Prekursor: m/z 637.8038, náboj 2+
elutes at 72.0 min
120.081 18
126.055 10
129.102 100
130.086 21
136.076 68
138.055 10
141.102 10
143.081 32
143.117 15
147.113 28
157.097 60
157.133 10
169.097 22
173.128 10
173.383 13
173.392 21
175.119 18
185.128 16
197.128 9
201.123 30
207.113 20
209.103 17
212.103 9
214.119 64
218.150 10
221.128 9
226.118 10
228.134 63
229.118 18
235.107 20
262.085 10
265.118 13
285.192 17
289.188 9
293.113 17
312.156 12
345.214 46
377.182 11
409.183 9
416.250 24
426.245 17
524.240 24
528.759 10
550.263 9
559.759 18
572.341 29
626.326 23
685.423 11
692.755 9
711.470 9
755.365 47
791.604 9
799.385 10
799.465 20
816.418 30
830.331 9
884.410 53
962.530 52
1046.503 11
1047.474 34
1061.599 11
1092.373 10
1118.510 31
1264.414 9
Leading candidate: [Carbamyl]-IAYEEAEHAAK
Reliability: probable, 85%
Formula: C55H83N15O20
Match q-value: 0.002
Observed mass: 1273.593 Da
Residues the ladder does not order: A6-E7
Peak identities:
| m/z | ion |
|---|---|
| 129.102 | a1 |
| 130.086 | y1-NH3 |
| 136.076 | imm Y |
| 143.081 | AA internal |
| 147.113 | y1 |
| 157.097 | b1 |
| 201.123 | y2-NH3 |
| 207.113 | AY-CO internal |
| 209.103 | HA internal |
| 218.150 | y2 |
| 228.134 | b2 |
| 235.107 | AY internal |
| 265.118 | YE-CO internal |
| 289.188 | y3 |
| 293.113 | YE internal |
| 409.183 | AEHA internal |
| 426.245 | y4 |
| 524.240 | y9^2+ |
| 559.759 | y10^2+ |
| 626.326 | y6 |
| 755.365 | y7 |
| 884.410 | y8 |
| 1047.474 | y9 |
| 1118.510 | y10 |

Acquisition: Experimental condition: organism: human gut microbiota; material: fecal microbes (stool). The protein sample was treated with trypsin for digestion. Mass spectrometer: Orbitrap Fusion. Fragmentation method: HCD.